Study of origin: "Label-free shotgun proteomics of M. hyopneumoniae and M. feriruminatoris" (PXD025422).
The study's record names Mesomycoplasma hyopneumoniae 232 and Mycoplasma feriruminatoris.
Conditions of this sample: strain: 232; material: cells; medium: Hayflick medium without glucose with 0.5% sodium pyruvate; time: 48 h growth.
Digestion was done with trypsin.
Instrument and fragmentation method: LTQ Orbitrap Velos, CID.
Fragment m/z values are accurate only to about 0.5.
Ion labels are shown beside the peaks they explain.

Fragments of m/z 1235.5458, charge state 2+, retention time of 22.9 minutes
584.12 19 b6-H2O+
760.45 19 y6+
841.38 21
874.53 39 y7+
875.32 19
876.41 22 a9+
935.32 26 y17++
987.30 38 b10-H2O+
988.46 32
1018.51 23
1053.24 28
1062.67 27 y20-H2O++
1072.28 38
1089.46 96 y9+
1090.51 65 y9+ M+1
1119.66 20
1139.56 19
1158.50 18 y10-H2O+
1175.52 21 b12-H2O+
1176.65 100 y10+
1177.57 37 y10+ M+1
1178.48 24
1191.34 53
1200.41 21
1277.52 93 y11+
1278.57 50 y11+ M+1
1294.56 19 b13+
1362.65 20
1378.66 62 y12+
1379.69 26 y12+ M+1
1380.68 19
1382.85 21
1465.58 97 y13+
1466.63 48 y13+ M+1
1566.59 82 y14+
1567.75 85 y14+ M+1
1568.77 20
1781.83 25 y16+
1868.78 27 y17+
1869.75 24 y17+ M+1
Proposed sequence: SQLASDSSQTSTTSSQNQENNQK
Probability: 90%
Mods: none
Chemical formula: C94H156N32O46
Calculated monoisotopic mass: 2469.0851 Da
Intensity explained: 75%
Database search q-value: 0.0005
Source protein: P95 outer membrane protein (P95, Q601C2)
Residues: 1091-1113
Precursor neutral mass: 2469.077 Da